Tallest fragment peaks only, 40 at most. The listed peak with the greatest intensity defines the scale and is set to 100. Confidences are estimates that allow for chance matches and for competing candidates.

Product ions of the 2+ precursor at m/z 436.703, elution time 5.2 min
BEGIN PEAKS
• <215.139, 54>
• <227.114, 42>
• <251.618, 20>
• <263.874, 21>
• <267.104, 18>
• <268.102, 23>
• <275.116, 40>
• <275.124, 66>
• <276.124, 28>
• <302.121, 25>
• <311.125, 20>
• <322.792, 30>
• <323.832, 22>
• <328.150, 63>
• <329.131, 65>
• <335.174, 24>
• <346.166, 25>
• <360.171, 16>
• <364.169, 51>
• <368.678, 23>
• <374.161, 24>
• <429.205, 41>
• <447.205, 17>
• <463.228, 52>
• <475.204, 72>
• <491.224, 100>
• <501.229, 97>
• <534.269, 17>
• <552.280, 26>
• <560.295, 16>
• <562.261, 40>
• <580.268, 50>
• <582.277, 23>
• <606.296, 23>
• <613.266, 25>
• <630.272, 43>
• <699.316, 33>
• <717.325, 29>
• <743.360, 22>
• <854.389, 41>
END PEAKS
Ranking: {"ELEHAHH": "99%"}
Theoretical neutral mass: 871.3937 Da
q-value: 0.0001
Organism: Caulobacter vibrioides
Measured neutral mass: 871.391 Da
Order taken from the database: none
Labelled peaks: 364.169 y3 | 501.229 y4 | 630.272 y5 | 743.360 y6 | 580.268 b5 | 717.325 b6 | 275.124 y2-H2O | 491.224 b4-H2O | 562.261 b5-H2O | 699.316 b6-H2O | 215.139 a2 | 475.204 internal EHAH

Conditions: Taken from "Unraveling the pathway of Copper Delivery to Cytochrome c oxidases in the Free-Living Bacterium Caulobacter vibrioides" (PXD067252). Sample origin: Caulobacter vibrioides NA1000. Protein cleavage by trypsin. MS/MS acquired on timsTOF Pro.